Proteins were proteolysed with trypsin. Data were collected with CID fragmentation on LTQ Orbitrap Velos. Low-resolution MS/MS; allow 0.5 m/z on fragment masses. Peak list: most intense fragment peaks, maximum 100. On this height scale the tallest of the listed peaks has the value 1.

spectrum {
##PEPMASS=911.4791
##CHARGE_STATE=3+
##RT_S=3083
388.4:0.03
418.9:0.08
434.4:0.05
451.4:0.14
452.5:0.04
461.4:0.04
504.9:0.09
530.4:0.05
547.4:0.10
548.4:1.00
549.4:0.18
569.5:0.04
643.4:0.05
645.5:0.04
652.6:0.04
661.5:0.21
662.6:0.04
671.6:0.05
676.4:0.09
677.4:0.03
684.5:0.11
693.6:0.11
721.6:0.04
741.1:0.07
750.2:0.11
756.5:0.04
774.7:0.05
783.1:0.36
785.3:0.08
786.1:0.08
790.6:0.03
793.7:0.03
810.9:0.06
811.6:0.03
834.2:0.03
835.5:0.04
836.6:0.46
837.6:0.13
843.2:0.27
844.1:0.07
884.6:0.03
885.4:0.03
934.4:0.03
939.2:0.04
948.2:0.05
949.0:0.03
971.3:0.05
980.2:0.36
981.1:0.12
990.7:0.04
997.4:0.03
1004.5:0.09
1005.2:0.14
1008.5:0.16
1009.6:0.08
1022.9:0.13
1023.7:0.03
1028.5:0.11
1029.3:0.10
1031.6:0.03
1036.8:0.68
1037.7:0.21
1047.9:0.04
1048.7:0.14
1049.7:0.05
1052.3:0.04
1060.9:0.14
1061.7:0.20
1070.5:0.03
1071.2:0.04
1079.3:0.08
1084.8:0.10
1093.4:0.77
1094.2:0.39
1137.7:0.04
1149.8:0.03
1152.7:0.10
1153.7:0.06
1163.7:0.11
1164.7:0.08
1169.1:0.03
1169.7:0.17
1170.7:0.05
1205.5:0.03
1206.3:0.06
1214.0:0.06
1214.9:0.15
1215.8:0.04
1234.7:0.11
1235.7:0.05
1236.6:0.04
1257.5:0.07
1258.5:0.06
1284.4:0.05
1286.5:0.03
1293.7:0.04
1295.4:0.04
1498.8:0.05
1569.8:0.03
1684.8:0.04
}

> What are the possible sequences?
(+304.21)-RFLDGDEM(+15.99)TLADC(+57.02)NLLPK(+304.21) - secure, 99%

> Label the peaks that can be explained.
451.4: y1, 548.4: y2, 661.5: y3, 774.7: y4, 1048.7: y6, 1163.7: y7, 1234.7: y8, 461.4: b1, 721.6: b3, 836.6: b4, 1008.5: b6, 504.9: b6(2+), 1137.7: b7, 569.5: b7(2+), 1498.8: b10, 750.2: b10(2+), 1569.8: b11, 1684.8: b12, 843.2: b12(2+), 980.2: b14(2+), 1036.8: b15(2+), 1093.4: b16(2+), 530.4: y2-H2O, 756.5: y4-H2O, 1031.6: y6-NH3, 990.7: b6-H2O, 684.5: b9-H2O(2+), 693.6: b9(2+) or a3, 452.5: y1 M+1, 549.4: y2 M+1, 662.6: y3 M+1, 837.6: b4 M+1, 1009.6: b6 M+1, 1049.7: y6 M+1, 1164.7: y7 M+1, 1235.7: y8 M+1

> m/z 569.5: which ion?
The identity of the m/z 569.5 peak is b7(2+): the first 7 residues (RFLDGDE), charge 2+.

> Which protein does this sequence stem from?
Chloride intracellular channel protein 4 (Clic4, Q9Z0W7, Rattus norvegicus), residues 177 to 194.

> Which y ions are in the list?
y1, y2, y3, y4, y6, y7 and y8.

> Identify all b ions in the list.
b1, b3, b4, b6, b7, b10, b11, b12, b14, b15 and b16.